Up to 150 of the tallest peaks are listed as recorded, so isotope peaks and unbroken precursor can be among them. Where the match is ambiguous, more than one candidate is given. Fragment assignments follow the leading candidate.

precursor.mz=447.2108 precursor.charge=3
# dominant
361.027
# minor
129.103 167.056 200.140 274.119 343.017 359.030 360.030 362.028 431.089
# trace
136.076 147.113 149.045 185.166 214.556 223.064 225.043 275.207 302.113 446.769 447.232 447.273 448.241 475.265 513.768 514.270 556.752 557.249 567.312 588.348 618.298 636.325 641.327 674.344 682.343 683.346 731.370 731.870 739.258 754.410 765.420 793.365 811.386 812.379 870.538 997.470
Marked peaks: 147.11 [y1 +K], 275.21 [y2 +K], 567.31 [y4 +EY], 682.34 [y5 +D], 811.39 [y6 +E], 997.47 [y7 +W], 556.75 [y8++ +D], 129.10 [y1-H2O], 793.37 [y6-H2O], 200.14 [a2], 136.08 [imm Y], 557.25 [y8++ iso1], 683.35 [y5 iso1]
Putative IDs: {"NIDWEDEYKK": "very high, 99%"}
Modified residues: none
Molecular formula: C60H86N14O21
Calculated monoisotopic mass: 1338.6092 Da
Mass error: +1.0 ppm
Share of listed intensity explained: 22%
Bonds covered: 7 of 9
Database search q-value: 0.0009
Source protein: Inner membrane complex protein 1c, putative (PF3D7_1003600, Q8IK01)
Protein positions: 159-168
Protein's organism: Plasmodium falciparum
Observed mass: 1338.611 Da
Order taken from the database: N1-I2, E7-Y8

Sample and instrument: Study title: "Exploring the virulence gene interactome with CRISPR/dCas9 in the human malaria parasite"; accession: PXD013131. The sample was prepared from Plasmodium falciparum 3D7. Protease: trypsin. Acquired on Q Exactive HF-X with HCD.